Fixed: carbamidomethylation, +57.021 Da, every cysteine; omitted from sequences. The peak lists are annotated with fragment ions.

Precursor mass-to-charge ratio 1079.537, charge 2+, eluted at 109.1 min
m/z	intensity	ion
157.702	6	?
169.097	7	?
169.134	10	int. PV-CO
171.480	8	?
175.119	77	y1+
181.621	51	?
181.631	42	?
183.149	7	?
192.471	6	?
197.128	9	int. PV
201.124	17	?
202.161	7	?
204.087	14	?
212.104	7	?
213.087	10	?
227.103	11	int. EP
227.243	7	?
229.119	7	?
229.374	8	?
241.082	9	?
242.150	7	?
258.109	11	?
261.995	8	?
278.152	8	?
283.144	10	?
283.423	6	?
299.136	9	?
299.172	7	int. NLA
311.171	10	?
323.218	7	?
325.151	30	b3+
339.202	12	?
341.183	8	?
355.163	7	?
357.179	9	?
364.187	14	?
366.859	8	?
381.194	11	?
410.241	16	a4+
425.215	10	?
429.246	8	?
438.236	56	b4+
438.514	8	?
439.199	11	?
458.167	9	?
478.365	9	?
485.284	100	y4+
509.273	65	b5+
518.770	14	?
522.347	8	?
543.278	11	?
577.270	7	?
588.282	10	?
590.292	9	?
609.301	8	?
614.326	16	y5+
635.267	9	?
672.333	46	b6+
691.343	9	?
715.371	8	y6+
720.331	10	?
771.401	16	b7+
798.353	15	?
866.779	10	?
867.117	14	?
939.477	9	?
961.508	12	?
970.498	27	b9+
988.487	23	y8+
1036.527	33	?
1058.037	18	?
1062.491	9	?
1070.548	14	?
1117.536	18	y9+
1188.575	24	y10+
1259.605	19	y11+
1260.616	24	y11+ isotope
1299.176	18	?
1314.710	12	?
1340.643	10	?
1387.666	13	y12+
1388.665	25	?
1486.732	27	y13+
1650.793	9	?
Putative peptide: (pyro)-QVNLAYVQAAECLTEPVNR
Confidence: very strong
Mods: cyclisation to pyroglutamate on the N-terminus | Chemical formula: C93H148N26O31S | Share of listed intensity explained: 47% | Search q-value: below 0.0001 | Protein match: Glycerol-3-phosphate dehydrogenase (Gpd2, G3HT22) | Position in protein: 34-52 | Organism: Cricetulus griseus | Observed mass: 2157.059 Da
Probable second peptide in the scan: NPVNYFAEVEQM(ox)AFDPSNMPPGIEPSPDK, 3+, precursor 1079.49. Ions: 212.104 (b2+), 311.171 (b3+), 425.215 (b4+), 543.278 (y5+), 588.282 (b5+), 939.477 (y9+), 1036.527 (y10+)

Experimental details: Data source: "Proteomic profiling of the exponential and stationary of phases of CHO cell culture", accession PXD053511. Species sampled: Cricetulus griseus. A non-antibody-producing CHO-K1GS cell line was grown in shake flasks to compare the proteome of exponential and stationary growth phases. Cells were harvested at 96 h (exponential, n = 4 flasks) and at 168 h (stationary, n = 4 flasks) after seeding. Sample details: strain: CHO-K1GS (non-antibody producing); material: cell pellet; medium: CD FortiCHO with 4 mM L-glutamine; treatment: cycloheximide before harvest; dose: 100 µg/ml for 5 min; time: 96 h (exponential phase). The protein sample was treated with trypsin for digestion. Precursors were fragmented using HCD; instrument: Orbitrap Eclipse.